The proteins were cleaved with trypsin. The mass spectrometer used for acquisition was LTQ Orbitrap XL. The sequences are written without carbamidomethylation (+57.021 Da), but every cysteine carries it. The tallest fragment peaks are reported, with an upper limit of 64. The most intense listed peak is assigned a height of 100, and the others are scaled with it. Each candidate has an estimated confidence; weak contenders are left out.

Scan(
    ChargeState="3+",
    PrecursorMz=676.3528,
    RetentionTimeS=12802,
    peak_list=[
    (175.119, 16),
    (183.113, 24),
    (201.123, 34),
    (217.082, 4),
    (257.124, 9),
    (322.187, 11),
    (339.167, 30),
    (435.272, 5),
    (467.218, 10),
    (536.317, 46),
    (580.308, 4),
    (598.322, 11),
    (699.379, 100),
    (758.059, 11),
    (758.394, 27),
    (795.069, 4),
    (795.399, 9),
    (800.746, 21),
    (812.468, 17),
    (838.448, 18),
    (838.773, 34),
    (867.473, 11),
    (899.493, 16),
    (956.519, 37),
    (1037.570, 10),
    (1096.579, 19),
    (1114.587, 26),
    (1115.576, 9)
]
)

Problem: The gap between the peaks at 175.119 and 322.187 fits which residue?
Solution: The gap equals 147.068 and corresponds to phenylalanine (F), which has a residue mass of 147.068.

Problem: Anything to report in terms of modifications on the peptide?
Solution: No, there is none to report.

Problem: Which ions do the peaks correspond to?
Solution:
y1 +R: 175.12
y2 +F: 322.19
y3 +L: 435.27
y4 +T: 536.32
y5 +Y: 699.38
y6 +L: 812.47
y7 +S: 899.49
y8 +G: 956.52
y10 +GT: 1114.59
b5: 598.32
y10-H2O: 1096.58
b3-H2O: 339.17
b4-H2O: 467.22
b5-H2O: 580.31
a2: 201.12
int(SE): 217.08
int(QQ): 257.12

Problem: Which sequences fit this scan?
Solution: EVQQLSEVGTGSLYTLFR, 0.99